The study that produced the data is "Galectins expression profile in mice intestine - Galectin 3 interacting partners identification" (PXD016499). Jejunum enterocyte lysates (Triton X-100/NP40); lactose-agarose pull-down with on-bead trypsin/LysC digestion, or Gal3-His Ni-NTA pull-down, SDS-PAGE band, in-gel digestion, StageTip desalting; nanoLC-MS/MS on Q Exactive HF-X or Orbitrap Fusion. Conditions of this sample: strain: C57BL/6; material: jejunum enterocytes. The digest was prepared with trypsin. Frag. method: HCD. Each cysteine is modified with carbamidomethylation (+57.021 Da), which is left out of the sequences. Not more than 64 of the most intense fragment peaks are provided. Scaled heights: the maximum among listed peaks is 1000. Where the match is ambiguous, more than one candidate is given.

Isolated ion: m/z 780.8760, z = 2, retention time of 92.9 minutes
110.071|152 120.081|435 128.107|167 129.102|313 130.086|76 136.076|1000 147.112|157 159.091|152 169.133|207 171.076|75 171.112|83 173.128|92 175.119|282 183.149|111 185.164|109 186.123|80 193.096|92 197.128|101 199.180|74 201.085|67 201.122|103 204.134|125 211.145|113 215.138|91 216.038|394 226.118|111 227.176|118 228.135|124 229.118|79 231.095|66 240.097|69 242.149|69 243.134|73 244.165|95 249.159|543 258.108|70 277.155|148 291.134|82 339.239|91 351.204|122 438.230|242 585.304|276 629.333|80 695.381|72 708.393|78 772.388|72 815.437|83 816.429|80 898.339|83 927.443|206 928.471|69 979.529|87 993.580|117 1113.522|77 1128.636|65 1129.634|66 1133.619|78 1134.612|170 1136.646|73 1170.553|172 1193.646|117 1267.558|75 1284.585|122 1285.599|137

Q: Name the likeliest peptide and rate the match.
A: YLNGWDNIFSFGK (almost certain)

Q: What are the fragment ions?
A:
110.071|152 [?] 120.081|435 [imm F] 128.107|167 [?] 129.102|313 [y1-H2O] 130.086|76 [y1-NH3] 136.076|1000 [imm Y] 147.112|157 [y1] 159.091|152 [imm W] 169.133|207 [?] 171.076|75 [?] 171.112|83 [?] 173.128|92 [?] 175.119|282 [?] 183.149|111 [?] 185.164|109 [?] 186.123|80 [y2-H2O] 193.096|92 [?] 197.128|101 [?] 199.180|74 [?] 201.085|67 [?] 201.122|103 [?] 204.134|125 [y2] 211.145|113 [?] 215.138|91 [?] 216.038|394 [?] 226.118|111 [?] 227.176|118 [?] 228.135|124 [internal LN] 229.118|79 [?] 231.095|66 [?] 240.097|69 [?] 242.149|69 [?] 243.134|73 [?] 244.165|95 [?] 249.159|543 [a2] 258.108|70 [?] 277.155|148 [b2] 291.134|82 [?] 339.239|91 [?] 351.204|122 [y3] 438.230|242 [y4] 585.304|276 [y5] 629.333|80 [?] 695.381|72 [?] 708.393|78 [?] 772.388|72 [?] 815.437|83 [?] 816.429|80 [?] 898.339|83 [?] 927.443|206 [y8] 928.471|69 [?] 979.529|87 [?] 993.580|117 [?] 1113.522|77 [y9] 1128.636|65 [?] 1129.634|66 [?] 1133.619|78 [?] 1134.612|170 [?] 1136.646|73 [?] 1170.553|172 [y10] 1193.646|117 [?] 1267.558|75 [y11-NH3] 1284.585|122 [y11] 1285.599|137 [y11 13C]

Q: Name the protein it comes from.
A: Sterol 26-hydroxylase, mitochondrial (Cyp27a1, Q9DBG1), residues 273 to 285.

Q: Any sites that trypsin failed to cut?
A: No missed sites.

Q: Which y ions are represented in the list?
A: y1, y2, y3, y4, y5, y8, y9, y10 and y11.